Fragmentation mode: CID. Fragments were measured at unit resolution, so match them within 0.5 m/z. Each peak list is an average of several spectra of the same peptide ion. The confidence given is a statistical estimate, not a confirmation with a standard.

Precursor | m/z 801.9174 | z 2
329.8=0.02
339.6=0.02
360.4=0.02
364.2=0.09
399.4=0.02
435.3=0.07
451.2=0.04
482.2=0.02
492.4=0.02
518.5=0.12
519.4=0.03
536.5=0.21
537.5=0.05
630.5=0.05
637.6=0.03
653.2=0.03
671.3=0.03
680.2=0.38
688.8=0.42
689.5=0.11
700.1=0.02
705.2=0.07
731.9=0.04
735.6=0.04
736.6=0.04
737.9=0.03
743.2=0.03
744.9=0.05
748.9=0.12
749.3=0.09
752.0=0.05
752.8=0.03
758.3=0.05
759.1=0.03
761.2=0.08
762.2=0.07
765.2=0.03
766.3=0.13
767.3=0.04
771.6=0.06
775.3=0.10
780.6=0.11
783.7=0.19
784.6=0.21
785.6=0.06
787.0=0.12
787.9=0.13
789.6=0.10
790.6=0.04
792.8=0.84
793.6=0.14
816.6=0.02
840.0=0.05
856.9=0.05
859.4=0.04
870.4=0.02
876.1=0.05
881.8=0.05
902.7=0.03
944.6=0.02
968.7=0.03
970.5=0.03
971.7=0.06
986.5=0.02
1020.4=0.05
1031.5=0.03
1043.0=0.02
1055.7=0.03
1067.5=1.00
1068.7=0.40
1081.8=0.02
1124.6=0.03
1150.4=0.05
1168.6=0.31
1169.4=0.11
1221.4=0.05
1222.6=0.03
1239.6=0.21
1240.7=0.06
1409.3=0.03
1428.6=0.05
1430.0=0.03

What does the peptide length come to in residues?
It has 13 residues.

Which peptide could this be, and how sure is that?
ILHATPYEENFLR
Match probability: 99%

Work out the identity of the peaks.
970.5  y7
1067.5  y8
1168.6  y9
1239.6  y10
688.8  y11^2
364.2  b3
536.5  b5
792.8  p-H2O^2
537.5  b5 isotope
1068.7  y8 isotope
1169.4  y9 isotope
1240.7  y10 isotope

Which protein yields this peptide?
Uncharacterized protein C23H3.12c (SPAC23H3.12c, O13942), residues 62 to 74.

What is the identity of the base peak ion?
The peak at m/z 1067.5 belongs to y8, i.e. the last 8 residues (PYEENFLR), charge 1+.

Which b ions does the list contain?
b3 and b5.

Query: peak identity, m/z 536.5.
The m/z 536.5 peak is b5, meaning the first 5 residues (ILHAT), charge 1+.